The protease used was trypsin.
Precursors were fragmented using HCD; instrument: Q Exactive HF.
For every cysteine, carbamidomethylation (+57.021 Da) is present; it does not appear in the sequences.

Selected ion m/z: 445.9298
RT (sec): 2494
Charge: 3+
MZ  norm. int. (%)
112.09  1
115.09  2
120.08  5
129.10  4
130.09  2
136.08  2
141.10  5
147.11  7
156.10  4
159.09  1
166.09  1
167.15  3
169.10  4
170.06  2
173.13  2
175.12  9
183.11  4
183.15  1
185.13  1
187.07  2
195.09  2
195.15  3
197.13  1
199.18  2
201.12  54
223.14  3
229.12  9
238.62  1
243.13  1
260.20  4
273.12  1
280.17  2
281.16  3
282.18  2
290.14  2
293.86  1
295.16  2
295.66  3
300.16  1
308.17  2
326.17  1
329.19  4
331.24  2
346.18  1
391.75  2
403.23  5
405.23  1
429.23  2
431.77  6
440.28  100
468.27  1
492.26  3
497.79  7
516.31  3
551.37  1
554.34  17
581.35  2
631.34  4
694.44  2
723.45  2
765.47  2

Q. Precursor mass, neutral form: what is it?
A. 1334.768 Da, the result of (m/z minus 1.00728) times 3.

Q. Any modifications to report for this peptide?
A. No, nothing to report.

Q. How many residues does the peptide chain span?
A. Length: 12 residues.

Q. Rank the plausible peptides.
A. DILDPALLRPGR, 99%

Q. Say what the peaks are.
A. 175.12 is y1 | 329.19 is y3 | 391.75 is y7 2+ | 440.28 is y8 2+ | 497.79 is y9 2+ | 554.34 is y10 2+ | 229.12 is b2 | 468.27 is y4-NH3 | 581.35 is y5-NH3 | 694.44 is y6-NH3 | 765.47 is y7-NH3 | 431.77 is y8-NH3 2+ | 201.12 is a2 | 141.10 is internal PA-CO | 169.10 is internal PA | 185.13 is internal AL | 326.17 is internal LDP | 551.37 is internal PALLR | 112.09 is Imm-R-NH3